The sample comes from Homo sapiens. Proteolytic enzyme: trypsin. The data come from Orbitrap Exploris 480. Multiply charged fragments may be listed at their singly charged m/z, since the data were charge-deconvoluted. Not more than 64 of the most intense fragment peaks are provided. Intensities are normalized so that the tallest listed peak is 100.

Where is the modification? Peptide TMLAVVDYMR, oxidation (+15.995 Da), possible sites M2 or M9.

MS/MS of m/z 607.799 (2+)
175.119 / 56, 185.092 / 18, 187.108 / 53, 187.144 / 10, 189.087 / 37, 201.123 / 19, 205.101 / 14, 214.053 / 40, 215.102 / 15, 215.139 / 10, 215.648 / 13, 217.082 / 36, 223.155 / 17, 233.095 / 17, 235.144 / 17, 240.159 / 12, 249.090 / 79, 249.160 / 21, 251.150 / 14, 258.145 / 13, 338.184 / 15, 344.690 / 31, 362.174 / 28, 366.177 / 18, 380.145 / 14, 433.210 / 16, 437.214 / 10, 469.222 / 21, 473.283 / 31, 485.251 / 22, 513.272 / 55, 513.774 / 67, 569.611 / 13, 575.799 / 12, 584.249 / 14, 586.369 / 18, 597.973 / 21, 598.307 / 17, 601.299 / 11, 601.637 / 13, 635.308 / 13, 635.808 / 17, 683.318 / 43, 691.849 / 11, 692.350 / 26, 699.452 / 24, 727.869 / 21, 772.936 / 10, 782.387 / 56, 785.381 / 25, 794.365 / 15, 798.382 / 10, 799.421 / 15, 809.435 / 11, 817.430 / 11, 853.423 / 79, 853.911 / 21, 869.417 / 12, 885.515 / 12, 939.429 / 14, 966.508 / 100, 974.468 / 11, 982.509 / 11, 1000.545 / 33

b2 at 249.090, y7 at 853.423 and y8 at 966.508 can be explained by M2 but not by M9. TM(ox)LAVVDYMR, modified at M2.

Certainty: almost certain
What each peak is: y1 = 175.119; b2-CH4SO = 185.092; b2 = 249.090; b3 = 362.174; b4 = 433.210; y3 = 469.222; precursor-CH4SO++ = 575.799; y4 = 584.249; y5 = 683.318; y6 = 782.387; y7 = 853.423; y8 = 966.508